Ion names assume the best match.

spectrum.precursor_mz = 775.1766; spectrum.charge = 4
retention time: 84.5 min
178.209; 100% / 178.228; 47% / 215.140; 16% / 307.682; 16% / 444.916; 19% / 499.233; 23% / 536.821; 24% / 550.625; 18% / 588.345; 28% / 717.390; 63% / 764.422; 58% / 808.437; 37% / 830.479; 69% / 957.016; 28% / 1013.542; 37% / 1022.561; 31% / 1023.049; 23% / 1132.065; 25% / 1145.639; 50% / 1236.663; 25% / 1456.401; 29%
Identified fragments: y5 = 588.345, y6 +E = 717.390, y7 +L = 830.479, y20++ = 1145.639, b4 = 499.233, b7 +PLV = 808.437, b18++ = 957.016, b19++ +L = 1013.542, int. LT = 215.140
Shortlist:
1) LPC[+57.0215]QPLVPGPELRPSAAELK[+114.0429]LEALTQR (confidence 0.90)
Calculated mass: 3096.6754 Da
Explained intensity: 46%
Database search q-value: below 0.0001
Protein: LIM domain-containing protein 1 (LIMD1, Q9UGP4)
Position in protein: 429-455
Species: Homo sapiens
Order taken from the database: L1-Q4, P5-V7, P8-E18, A23-R27

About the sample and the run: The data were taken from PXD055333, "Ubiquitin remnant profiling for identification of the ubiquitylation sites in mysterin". Organism: Homo sapiens. Conditions of this sample: strain: HEK293T; material: cells; extract: K-ε-GG ubiquitin remnant peptide enrichment. The proteins had been digested by trypsin. Data were collected with HCD fragmentation on Orbitrap Fusion Lumos.